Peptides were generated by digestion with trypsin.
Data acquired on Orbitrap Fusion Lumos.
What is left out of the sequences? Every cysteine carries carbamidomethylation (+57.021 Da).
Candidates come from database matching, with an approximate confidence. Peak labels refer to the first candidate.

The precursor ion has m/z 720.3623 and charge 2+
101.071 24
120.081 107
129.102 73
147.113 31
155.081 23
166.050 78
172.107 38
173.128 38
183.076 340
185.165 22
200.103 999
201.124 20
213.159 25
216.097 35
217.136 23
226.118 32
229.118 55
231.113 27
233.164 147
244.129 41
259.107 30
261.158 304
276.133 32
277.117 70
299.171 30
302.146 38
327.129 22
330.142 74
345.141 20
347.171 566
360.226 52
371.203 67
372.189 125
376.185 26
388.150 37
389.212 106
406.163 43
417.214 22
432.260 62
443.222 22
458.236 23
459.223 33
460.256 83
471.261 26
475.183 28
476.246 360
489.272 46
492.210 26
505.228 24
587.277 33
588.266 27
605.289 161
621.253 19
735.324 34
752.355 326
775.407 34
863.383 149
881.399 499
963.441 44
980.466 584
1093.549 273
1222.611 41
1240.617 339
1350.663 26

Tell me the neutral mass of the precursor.
It comes to 1438.710 Da, via (m/z − 1.00728) × 2.

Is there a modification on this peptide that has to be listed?
Nope.

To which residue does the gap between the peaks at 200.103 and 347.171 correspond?
Delta = 147.068; match: phenylalanine (F) (residue mass 147.068).

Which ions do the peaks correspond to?
101.071 → immonium Q
120.081 → immonium F
129.102 → y1-H2O
147.113 → y1
172.107 → a2
183.076 → b2-NH3
185.165 → LV-CO internal
200.103 → b2
201.124 → VE-CO internal
213.159 → LV internal
216.097 → SQ internal
229.118 → VE internal
244.129 → y2-NH3
259.107 → EF-H2O internal
261.158 → y2
276.133 → QF internal
277.117 → EF internal
327.129 → ESQ-H2O internal
330.142 → b3-NH3
345.141 → ESQ internal
347.171 → b3
360.226 → FLV internal
371.203 → y3-H2O
372.189 → y3-NH3
376.185 → VEF internal
388.150 → EFE-H2O internal
389.212 → y3
406.163 → EFE internal
432.260 → a4
458.236 → y4-H2O
459.223 → y4-NH3
460.256 → b4
476.246 → y4
489.272 → FLVE internal
492.210 → FESQ internal
505.228 → VEFE internal
587.277 → y5-H2O
588.266 → y5-NH3
605.289 → y5
735.324 → y6-NH3
752.355 → y6
863.383 → y7-H2O
881.399 → y7
963.441 → y8-NH3
980.466 → y8
1093.549 → y9
1222.611 → y10-H2O
1240.617 → y10
1350.663 → y11-H2O

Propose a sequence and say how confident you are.
AQFLVEFESQNK - 99%

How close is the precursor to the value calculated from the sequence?
Error +0.6 ppm vs. calculated m/z 720.3619.